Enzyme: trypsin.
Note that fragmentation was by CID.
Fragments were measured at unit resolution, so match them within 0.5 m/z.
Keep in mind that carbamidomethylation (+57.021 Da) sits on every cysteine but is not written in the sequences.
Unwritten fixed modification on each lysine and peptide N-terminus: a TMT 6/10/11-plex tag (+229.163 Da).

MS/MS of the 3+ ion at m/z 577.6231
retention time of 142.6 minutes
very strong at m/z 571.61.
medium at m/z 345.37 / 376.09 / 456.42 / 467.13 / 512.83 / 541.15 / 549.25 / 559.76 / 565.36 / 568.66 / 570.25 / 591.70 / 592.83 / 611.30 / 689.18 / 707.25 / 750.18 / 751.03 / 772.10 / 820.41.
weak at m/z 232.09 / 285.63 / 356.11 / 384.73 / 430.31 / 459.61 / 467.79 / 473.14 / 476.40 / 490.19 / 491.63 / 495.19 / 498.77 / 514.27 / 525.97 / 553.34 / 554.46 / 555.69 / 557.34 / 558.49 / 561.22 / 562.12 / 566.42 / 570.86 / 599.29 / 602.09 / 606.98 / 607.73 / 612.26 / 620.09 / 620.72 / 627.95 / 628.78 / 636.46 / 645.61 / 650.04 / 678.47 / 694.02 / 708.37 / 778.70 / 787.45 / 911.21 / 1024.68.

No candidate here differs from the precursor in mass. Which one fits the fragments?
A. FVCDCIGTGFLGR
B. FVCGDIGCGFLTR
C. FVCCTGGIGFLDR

Option A, FVCDCIGTGFLGR. Matched fragment ions of the b and y series: 12 for A, 3 for B and 5 for C.

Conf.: 0.99
Peak assignments: 232.09 y2; 476.40 b2; 512.83 b6^2; 549.25 y5; 571.61 p-H2O^3; 591.70 b8^2; 611.30 b9-H2O^2; 707.25 y7; 708.37 y7+i; 820.41 y8; 911.21 b5